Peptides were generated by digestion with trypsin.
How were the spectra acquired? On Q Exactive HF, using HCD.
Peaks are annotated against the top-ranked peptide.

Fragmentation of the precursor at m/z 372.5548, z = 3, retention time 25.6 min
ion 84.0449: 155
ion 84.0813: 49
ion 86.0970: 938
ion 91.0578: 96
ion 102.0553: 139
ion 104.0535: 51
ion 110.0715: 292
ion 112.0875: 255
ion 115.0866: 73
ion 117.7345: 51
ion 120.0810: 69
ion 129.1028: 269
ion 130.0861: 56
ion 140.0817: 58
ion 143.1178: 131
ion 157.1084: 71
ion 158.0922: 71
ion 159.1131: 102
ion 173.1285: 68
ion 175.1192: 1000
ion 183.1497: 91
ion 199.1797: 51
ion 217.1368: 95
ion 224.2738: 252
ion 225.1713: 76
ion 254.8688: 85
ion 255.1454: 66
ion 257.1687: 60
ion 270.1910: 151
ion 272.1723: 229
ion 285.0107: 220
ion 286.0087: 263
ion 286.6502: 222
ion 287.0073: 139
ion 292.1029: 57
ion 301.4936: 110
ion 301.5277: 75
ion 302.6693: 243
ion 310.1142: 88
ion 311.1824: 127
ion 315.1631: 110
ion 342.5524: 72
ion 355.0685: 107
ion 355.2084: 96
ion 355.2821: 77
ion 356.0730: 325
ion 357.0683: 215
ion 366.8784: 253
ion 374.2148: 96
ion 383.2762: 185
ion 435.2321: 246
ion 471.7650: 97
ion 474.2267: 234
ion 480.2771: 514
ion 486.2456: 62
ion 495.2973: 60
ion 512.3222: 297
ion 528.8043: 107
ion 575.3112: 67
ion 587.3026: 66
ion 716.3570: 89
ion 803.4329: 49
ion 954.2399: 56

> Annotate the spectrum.
immonium E-H2O 84.0449
immonium L/I 86.0970
immonium E 102.0553
immonium R-NH3 112.0875
y1-H2O 157.1084
y1-NH3 158.0922
y1 175.1192
b2 270.1910
y4 2+ 302.6693
a3 355.2821
precursor-NH3 3+ 366.8784
b3 383.2762
y7-NH3 2+ 471.7650
y3-NH3 474.2267
y7 2+ 480.2771
b4-NH3 495.2973
b4 512.3222
y4-NH3 587.3026
y5-NH3 716.3570

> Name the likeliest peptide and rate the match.
RLIELC[Carbamidomethyl]RR
Probability: 98%

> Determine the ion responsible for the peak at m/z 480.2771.
Peak m/z 480.2771 -> y7 2+: the last 7 residues (LIELCRR), charge 2+.